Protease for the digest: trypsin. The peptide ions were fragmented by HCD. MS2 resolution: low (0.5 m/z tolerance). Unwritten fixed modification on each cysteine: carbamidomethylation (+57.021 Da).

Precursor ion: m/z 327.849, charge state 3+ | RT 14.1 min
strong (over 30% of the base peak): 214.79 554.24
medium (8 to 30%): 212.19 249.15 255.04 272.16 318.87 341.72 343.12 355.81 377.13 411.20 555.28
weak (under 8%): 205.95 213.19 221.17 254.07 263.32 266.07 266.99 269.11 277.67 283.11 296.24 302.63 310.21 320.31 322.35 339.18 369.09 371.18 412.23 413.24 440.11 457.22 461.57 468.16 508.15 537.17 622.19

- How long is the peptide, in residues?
  Its length is 8 residues.

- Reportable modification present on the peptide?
  No, none to report.

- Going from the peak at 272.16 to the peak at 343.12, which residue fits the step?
  The step is 70.96; alanine (A) has residue mass 71.04 and matches it.

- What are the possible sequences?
  #1 RRDPNAPR	0.99

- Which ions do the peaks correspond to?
  214.79  b3^2+
272.16  y2
277.67  y5^2+
343.12  y3
355.81  b6^2+
411.20  b3-NH3
412.23  b3-NH3 M+1
413.24  y7^2+
457.22  y4
554.24  y5
555.28  y5 M+1

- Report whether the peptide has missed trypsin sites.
  Count: 2. Location: after R1 and R2.